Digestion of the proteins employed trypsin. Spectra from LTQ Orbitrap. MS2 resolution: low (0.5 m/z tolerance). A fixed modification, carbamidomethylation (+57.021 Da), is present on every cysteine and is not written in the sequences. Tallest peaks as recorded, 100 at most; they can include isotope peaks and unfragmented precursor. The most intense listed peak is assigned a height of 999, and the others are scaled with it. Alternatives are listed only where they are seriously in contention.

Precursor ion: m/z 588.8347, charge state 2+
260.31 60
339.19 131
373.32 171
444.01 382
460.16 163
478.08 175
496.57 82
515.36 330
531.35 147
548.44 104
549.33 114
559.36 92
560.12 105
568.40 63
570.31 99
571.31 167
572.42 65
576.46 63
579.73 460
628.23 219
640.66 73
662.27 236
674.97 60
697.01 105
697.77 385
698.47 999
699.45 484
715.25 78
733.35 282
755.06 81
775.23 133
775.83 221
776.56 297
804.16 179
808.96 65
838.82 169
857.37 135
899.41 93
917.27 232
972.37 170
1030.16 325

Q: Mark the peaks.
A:
- 260.31: y2
- 373.32: y3
- 444.01: y4
- 460.16: b5-H2O
- 478.08: b5
- 515.36: y5
- 549.33: b6
- 560.12: y11 2+
- 579.73: p-H2O 2+
- 628.23: y6
- 662.27: b7
- 715.25: b8-H2O
- 733.35: b8
- 804.16: b9
- 857.37: y9
- 899.41: b10-H2O
- 917.27: b10
- 972.37: y10
- 1030.16: b11

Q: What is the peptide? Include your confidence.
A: GFDSAALAALLK, probability 99%

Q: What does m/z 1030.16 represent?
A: You are looking at b11 at m/z 1030.16, which corresponds to the first 11 residues (GFDSAALAALL), charge 1+.